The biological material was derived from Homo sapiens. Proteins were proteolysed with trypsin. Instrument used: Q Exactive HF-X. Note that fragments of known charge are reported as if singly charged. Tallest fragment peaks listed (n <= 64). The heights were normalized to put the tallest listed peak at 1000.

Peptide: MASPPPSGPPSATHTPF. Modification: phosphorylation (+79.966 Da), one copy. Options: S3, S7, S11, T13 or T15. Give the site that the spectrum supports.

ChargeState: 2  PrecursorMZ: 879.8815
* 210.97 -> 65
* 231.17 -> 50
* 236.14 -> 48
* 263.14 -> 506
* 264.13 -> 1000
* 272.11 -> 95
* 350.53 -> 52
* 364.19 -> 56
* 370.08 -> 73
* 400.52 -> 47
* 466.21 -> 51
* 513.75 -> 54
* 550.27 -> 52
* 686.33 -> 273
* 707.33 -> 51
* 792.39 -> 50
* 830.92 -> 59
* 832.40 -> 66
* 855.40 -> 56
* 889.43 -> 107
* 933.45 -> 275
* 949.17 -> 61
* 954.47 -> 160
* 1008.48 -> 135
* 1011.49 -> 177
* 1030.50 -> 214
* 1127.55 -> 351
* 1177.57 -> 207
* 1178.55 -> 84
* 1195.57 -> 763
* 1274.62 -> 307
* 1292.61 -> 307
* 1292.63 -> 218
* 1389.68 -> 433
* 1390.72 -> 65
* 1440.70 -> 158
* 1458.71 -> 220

What is seen for y12+ at 1195.57, y13+ at 1292.63 and y14+ at 1389.68 fits S3 and does not fit S7. The signal assigned to y12+ at 1195.57, y13+ at 1292.63 and y14+ at 1389.68 is compatible with S3 and not with S11. y12+ at 1195.57, y13+ at 1292.63 and y14+ at 1389.68 can be explained by S3 but not by T13. The site turns out to be S3: MAS(ph)PPPSGPPSATHTPF.

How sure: confident, 99%
Explained peaks: y2+ (263.14); y3+ (364.19); y9+ (954.47); y10+ (1011.49); y12+ (1195.57); y13+ (1292.63); y14+ (1389.68); b3+ (370.08); y12-H2O+ (1177.57); y13-H2O+ (1274.62); y14-H2O++ (686.33); y15-H3PO4+ (1458.71); b3-H3PO4+ (272.11); b5-H3PO4+ (466.21); y12-H2O+ isotope (1178.55)